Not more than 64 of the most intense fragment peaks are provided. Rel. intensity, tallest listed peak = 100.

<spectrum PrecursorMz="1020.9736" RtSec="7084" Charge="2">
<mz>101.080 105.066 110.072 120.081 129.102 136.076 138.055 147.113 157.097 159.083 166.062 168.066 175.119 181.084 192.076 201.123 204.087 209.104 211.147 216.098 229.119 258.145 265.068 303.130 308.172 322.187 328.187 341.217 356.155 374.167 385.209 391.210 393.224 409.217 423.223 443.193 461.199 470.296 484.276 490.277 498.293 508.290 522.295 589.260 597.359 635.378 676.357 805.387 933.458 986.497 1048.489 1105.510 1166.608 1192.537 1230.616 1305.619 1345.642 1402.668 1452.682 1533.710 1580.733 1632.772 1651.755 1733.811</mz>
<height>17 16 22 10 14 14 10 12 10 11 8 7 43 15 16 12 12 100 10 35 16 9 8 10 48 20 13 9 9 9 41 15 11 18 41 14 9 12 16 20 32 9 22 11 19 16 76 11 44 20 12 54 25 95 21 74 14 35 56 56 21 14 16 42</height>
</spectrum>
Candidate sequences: {"SQSSAQFLSGDQEPWAFR": "near certain, 98%"}
PTMs: none; Precursor mass error: -0.5 ppm; Backbone bonds with an ion: 13 of 17; From protein: Protein O-GlcNAcase (MGEA5, F1NU68); Location: 660-677; Observed mass: 2039.933 Da; Residues whose order the peaks leave open: S1-Q2, S4-A5, Q12-E13, P14-W15
Peak assignments: 120.081 (F immonium) | 175.119 (y1) | 201.123 (internal LS) | 216.098 (b2) | 258.145 (internal LSG) | 303.130 (b3) | 322.187 (y2) | 374.167 (internal QSSA) | 393.224 (y3) | 443.193 (b5-H2O) | 461.199 (b5) | 589.260 (b6) | 676.357 (y5) | 933.458 (y7) | 1048.489 (y8) | 1105.510 (y9) | 1192.537 (y10) | 1305.619 (y11) | 1452.682 (y12) | 1580.733 (y13)

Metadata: The sample originates from Gallus gallus. The study asks how chicken astrovirus infection, linked to white chick syndrome, changes the spleen proteome. Twenty-one-day-old specific-pathogen-free White Leghorn chickens were orally infected with the virus or given PBS, and spleens taken 4 days later were compared by label-free quantitative proteomics and integrated with earlier RNA-seq data. Recorded for this sample: strain: specific-pathogen-free White Leghorn; material: spleen; time: 4 days post-infection. enzyme=trypsin. MS instrument: Q Exactive.